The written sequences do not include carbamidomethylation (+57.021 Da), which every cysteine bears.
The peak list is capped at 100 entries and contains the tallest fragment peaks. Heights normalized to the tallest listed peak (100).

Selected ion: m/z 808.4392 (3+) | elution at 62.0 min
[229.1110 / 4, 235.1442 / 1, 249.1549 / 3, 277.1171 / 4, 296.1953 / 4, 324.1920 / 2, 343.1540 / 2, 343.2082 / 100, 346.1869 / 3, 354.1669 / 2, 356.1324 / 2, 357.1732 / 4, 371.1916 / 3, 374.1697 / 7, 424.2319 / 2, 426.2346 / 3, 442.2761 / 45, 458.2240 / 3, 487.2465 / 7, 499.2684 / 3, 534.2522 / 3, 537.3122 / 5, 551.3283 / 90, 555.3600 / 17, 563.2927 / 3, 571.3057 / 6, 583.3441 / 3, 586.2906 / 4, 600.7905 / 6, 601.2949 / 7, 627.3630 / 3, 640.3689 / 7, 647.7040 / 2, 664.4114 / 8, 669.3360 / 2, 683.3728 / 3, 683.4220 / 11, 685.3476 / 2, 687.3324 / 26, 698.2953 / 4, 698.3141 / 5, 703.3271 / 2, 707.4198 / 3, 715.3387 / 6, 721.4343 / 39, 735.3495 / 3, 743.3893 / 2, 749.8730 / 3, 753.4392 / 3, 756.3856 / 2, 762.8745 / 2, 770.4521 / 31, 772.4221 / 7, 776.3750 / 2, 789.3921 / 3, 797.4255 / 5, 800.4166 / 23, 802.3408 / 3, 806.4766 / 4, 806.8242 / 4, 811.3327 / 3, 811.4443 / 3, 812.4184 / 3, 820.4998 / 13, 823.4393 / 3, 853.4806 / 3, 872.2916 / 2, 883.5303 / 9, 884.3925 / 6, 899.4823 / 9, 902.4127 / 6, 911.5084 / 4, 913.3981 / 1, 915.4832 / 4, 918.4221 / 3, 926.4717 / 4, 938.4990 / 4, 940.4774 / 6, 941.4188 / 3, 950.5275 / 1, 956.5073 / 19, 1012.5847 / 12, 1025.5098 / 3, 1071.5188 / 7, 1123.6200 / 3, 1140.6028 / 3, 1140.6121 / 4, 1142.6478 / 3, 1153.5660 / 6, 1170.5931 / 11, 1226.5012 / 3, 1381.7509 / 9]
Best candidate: SSQALNNWGLVLQELSQIVPAR (confident)
Theoretical neutral mass: 2422.2969 Da
Backbone bonds with an ion: 13 of 21
Measured neutral mass: 2422.296 Da
Peak annotations: {"y3+": 343.2082, "y4+": 442.2761, "y7+": 770.4521, "y5+": 555.3600, "y9+": 1012.5847, "y6+": 683.4220, "b11+": 1170.5931, "y8+": 883.5303, "b6+": 601.2949, "b4+": 374.1697, "b5+": 487.2465, "b10+": 1071.5188, "b7+": 715.3387, "b11-NH3+": 1153.5660, "b8-NH3+": 884.3925, "b7-NH3+": 698.3141, "internal LQE": 371.1916, "y11++": 627.3630, "y10-NH3+": 1123.6200, "internal QELS": 458.2240, "b9-NH3+": 941.4188}

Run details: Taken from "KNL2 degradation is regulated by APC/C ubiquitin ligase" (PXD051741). Sample organism: Arabidopsis thaliana. The sample: extract: IgG bead affinity purification, in-gel tryptic digest. The enzyme used for digestion was trypsin. Mass spectrometer used: maXis.